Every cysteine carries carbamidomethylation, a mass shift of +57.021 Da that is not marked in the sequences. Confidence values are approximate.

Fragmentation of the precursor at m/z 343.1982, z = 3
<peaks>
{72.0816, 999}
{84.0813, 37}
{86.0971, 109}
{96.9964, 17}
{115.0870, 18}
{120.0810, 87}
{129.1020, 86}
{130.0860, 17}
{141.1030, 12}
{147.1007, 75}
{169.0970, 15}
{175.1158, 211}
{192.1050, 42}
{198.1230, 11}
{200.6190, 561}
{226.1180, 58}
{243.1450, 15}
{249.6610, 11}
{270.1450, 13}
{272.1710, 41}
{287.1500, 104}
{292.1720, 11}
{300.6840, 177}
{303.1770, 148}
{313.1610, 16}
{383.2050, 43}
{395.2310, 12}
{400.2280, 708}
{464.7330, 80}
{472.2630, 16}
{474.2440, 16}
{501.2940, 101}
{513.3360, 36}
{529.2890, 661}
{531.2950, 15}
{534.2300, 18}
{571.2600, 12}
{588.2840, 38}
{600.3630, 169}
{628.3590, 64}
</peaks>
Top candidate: FRPAGVPQR
ID confidence: 0.99
Modifications: none
Monoisotopic mass: 1026.5723 Da
Intensity explained: 82%
Bonds covered: 5 of 8
Stretches of unproven order: F1-A4
What each peak is: 175.1158: y1, 303.1770: y2, 400.2280: y3, 200.6190: y3^2+, 472.2630: b4, 529.2890: b5, 628.3590: b6, 383.2050: y3-17, 192.1050: y3-17^2+, 287.1500: b2-17, 501.2940: a5, 600.3630: a6, 141.1030: internal PA-28, 169.0970: internal PA, 198.1230: internal PQ-28, 226.1180: internal PQ, 72.0816: immonium V, 120.0810: immonium F

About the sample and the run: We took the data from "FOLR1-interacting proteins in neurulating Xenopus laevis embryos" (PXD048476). Organism of origin: Xenopus laevis. The proteins underwent trypsin digestion. Instrument for these spectra: Q Exactive.